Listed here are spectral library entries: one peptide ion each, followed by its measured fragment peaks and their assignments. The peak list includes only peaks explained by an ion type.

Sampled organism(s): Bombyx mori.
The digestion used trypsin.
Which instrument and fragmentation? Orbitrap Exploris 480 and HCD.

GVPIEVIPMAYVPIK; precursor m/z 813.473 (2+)
254.150 113 b3+
260.197 28 y2+
300.138 151 internal PMA
339.240 34 y3-H2O+
340.187 720 internal PIE
342.203 59 internal IEV
357.251 596 y3+
439.256 710 internal VPIE
456.319 112 y4+
463.201 262 internal PMAY
468.280 42 a5+
496.275 114 b5+
552.341 127 internal PIEVI
562.271 329 internal PMAYV
595.348 71 b6+
619.386 55 y5+
690.421 54 y6+
821.465 35 y7+
918.513 999 y8+
1031.598 248 y9+
1130.667 170 y10+
1241.700 26 y11-H2O+
1259.708 261 y11+
1372.791 47 y12+
P(correct): 99%

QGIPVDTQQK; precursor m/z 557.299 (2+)
129.102 622 y1-H2O+
130.087 243 y1-NH3+
147.113 555 y1+
158.092 161 a2+
168.077 387 b2-H2O+
169.061 114 b2-NH3+
186.088 734 b2+
258.146 93 y2-NH3+
275.171 86 y2+
281.161 169 b3-H2O+
282.145 277 b3-NH3+
299.172 522 b3+
312.156 145 internal PVD
386.208 96 y3-NH3+
408.218 190 y7++
413.204 90 internal PVDT
504.281 200 y4+
619.306 295 y5+
669.318 91 internal PVDTQQ
718.375 158 y6+
797.416 76 y7-H2O+
815.427 999 y7+
P(correct): 99%

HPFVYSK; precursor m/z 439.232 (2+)
101.107 38 imm K
110.071 999 imm H
120.081 42 imm F
129.102 406 y1-H2O+
130.086 231 y1-NH3+
136.076 352 imm Y
147.113 334 y1+
216.135 40 y2-H2O+
234.145 114 y2+
235.119 139 b2+
344.197 129 internal PFV
364.177 114 b3-H2O+
370.703 38 y6++
397.206 141 y3+
430.226 40 parent-H2O++
463.245 39 b4-H2O+
481.255 36 b4+
496.278 64 y4+
626.305 48 b5-H2O+
643.348 75 y5+
740.399 156 y6+
P(correct): 99%

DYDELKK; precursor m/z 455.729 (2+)
102.055 635 imm E
129.102 602 y1-H2O+
130.087 352 y1-NH3+
136.076 768 imm Y
147.113 310 y1+
251.103 999 a2+
275.208 96 y2+
279.098 101 b2+
388.294 61 y3+
398.218 91 y6++
517.338 81 y4+
632.363 450 y5+
P(correct): 99%